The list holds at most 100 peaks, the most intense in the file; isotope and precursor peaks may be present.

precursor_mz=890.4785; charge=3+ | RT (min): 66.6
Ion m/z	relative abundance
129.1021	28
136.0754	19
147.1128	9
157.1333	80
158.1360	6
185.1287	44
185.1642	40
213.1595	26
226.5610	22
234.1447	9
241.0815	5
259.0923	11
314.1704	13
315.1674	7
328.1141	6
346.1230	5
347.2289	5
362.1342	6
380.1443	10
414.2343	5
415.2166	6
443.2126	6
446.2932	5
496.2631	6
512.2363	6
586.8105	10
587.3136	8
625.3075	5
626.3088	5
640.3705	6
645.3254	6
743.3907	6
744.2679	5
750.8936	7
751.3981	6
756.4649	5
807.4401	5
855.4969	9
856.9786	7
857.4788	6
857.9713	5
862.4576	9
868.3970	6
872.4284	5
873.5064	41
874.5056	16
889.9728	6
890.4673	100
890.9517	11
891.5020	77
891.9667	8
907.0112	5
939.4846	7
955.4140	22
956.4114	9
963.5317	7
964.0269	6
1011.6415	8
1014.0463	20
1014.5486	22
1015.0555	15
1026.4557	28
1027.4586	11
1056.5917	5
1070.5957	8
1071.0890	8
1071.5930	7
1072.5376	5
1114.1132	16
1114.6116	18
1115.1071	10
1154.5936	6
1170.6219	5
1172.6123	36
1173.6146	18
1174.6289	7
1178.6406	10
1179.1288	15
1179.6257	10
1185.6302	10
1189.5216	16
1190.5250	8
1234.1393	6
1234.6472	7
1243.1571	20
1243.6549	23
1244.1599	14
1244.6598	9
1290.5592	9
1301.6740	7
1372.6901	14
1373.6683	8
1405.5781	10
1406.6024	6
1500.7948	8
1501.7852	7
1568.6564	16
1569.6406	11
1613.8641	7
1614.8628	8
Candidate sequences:
1. AIEESITNVVIKAEPSDPSKDVISK (0.99)
Matched intensity: 54% | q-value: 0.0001 | Protein's organism: Fervidobacterium pennivorans | Neutral mass: 2668.414 Da | Order not fixed by the main ion series: A1-I2, N8-V9, P15-D17, P18-D21
Peak identities:
y1-H2O	129.1021
y1	147.1128
a2	157.1333
a2+i	158.1360
b2	185.1287
y2	234.1447
internal EE-H2O	241.0815
internal EE	259.0923
b3	314.1704
internal TNV	315.1674
internal EES-H2O	328.1141
internal EES	346.1230
y3	347.2289
internal TNVV	414.2343
a4	415.2166
b4	443.2126
y4	446.2932
b5-H2O	512.2363
y11(2+)	586.8105
y11(2+)+i	587.3136
b12-H2O(2+)	640.3705
y14(2+)	750.8936
y14(2+)+i	751.3981
y15(2+)	807.4401
y8-H2O	855.4969
y16(2+)	856.9786
y16(2+)+i	857.4788
y8	873.5064
y8+i	874.5056
b9-H2O	939.4846
y18(2+)	963.5317
y18(2+)+i	964.0269
y19(2+)	1014.0463
y19(2+)+i	1014.5486
y19(2+)+2i	1015.0555
y20(2+)	1070.5957
y20(2+)+i	1071.0890
y20(2+)+2i	1071.5930
y21(2+)	1114.1132
y21(2+)+i	1114.6116
y21(2+)+2i	1115.1071
y11-H2O	1154.5936
y11	1172.6123
y11+i	1173.6146
y22(2+)	1178.6406
y23-H2O(2+)	1234.1393
y23-H2O(2+)+i	1234.6472
y23(2+)	1243.1571
y23(2+)+i	1243.6549
y23(2+)+2i	1244.1599
y23(2+)+3i	1244.6598
y12	1301.6740
y13	1372.6901
y14	1500.7948
y14+i	1501.7852
y15	1613.8641
y15+i	1614.8628
Further peaks fit a co-eluting peptide: VIYDTYASNEEMFAK/2 at m/z 890.91, with b2 213.1595, y8 955.4140, y9 1026.4557, y10 1189.5216, y11 1290.5592, y13 1568.6564

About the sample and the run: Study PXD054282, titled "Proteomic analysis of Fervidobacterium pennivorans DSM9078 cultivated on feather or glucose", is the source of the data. This sample is of Fervidobacterium pennivorans DSM 9078 origin. Experimental condition: strain: DSM 9078; genome: CP003260. The protease here was trypsin. Which instrument? Orbitrap Exploris 480.